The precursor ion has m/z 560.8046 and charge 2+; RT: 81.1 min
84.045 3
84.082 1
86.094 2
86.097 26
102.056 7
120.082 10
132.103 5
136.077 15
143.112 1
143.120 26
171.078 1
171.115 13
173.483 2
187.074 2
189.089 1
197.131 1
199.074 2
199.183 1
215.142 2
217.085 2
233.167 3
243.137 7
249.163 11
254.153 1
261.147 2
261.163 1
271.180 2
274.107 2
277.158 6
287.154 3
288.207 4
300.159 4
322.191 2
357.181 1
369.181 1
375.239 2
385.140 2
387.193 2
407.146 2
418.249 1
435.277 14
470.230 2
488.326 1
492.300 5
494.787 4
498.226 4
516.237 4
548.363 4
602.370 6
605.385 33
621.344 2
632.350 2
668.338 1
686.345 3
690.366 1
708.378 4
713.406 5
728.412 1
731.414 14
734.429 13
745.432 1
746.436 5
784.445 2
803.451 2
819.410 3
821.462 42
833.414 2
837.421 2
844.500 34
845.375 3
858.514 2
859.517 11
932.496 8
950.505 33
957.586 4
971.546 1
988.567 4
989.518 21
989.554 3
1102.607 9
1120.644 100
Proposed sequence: GLESEGIFRL
P(correct): 99%
Modified residues: none | Monoisotopic mass: 1119.5924 Da | Mass error: +2.0 ppm | Explained intensity: 52% | Bond coverage: 8 of 9 | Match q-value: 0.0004 | Protein match: Rho GTPase-activating protein 28 (ARHGAP28, Q9P2N2) | Protein positions: 413-422 | Taxon: Homo sapiens | Residues whose order the peaks leave open: G1-L2
Interpreted peaks: 132.10 is y1, 288.21 is y2, 435.28 is y3, 548.36 is y4, 605.39 is y5, 734.43 is y6, 821.46 is y7, 950.51 is y8, 171.12 is b2, 300.16 is b3, 387.19 is b4, 516.24 is b5, 686.35 is b7, 833.41 is b8, 989.52 is b9, 271.18 is y2-NH3, 418.25 is y3-NH3, 803.45 is y7-H2O, 932.50 is y8-H2O, 369.18 is b4-H2O, 498.23 is b5-H2O, 668.34 is b7-H2O, 143.12 is a2, 187.07 is int(EG), 189.09 is int(ES-CO), 199.07 is int(ES-H2O), 215.14 is int(LE-CO), 217.09 is int(ES), 233.17 is int(IF-CO), 243.14 is int(LE), 261.16 is int(IF), 274.11 is int(SEG), 84.05 is immonium E-H2O, 86.10 is immonium L/I, 102.06 is immonium E, 120.08 is immonium F

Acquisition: The biological material was derived from Homo sapiens. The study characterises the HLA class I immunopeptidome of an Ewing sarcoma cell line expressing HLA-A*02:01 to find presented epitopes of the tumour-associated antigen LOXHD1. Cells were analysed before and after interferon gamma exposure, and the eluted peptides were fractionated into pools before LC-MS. Sample conditions: run type: fraction series; strain: SK-N-MC expressing HLA-A*02:01; material: cells; health: Ewing sarcoma; treatment: untreated; extract: HLA class I peptides (bb7.2 immunoprecipitation); fraction: 2. Protease digestion: not performed. The instrument was Orbitrap Fusion.